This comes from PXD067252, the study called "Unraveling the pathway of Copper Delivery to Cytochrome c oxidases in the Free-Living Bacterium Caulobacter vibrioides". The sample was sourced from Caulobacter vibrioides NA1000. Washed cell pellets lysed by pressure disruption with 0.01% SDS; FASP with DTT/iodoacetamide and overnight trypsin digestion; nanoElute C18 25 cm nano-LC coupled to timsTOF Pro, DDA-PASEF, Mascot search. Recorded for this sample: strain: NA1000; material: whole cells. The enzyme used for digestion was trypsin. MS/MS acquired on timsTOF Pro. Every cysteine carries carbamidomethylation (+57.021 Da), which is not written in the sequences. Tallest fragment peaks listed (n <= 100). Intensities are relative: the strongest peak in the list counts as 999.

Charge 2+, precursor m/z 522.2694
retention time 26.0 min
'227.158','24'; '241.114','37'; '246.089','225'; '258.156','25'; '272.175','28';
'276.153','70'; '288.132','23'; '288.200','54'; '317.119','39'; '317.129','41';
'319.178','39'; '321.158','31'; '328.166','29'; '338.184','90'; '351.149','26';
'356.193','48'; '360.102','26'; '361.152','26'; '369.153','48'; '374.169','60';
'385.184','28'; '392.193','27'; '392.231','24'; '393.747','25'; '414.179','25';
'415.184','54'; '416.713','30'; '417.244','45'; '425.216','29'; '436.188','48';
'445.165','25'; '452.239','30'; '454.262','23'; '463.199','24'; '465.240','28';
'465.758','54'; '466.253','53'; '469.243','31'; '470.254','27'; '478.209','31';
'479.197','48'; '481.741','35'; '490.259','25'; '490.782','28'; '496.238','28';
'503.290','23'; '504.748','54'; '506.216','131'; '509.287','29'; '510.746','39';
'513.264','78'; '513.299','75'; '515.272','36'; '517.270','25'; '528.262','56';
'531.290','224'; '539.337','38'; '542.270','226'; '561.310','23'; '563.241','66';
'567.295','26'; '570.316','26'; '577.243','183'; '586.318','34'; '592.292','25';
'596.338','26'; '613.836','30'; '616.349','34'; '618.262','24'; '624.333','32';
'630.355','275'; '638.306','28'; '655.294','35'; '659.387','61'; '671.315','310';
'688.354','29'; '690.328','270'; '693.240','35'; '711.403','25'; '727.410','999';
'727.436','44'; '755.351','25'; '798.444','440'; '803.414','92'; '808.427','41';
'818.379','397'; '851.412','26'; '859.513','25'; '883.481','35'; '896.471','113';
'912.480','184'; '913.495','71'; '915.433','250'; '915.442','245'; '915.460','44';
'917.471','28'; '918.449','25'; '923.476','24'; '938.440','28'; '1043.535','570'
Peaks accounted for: y2 +LR = 288.200, y3 +E = 417.244, y4 +N = 531.290, y5 +V = 630.355, y6 +P = 727.410, y7 +A = 798.444, y8 +N = 912.480, b2 +MN = 246.089, b3 +A = 317.129, b4 +P = 414.179, b8-H2O = 851.412, p-H2O²⁺ = 513.264
Hits:
- MNAPVNELR: 99%
Molecular formula: C43H74N14O14S
Theoretical neutral mass: 1042.5230 Da
Precursor error: +1.2 ppm
Explained intensity: 32%
Bond coverage: 7 of 8
From protein: Glycosyltransferase hfsG (hfsG, A0A0H3C998)
Residues: 1-9
Species: Caulobacter vibrioides
Neutral mass: 1042.524 Da
Residues the ladder does not order: L8-R9
Probable co-eluting peptide: KPFEGFYR [z=2] - y2 = 338.184, y4 = 542.270, y5 = 671.315, y6 = 818.379, y7 = 915.433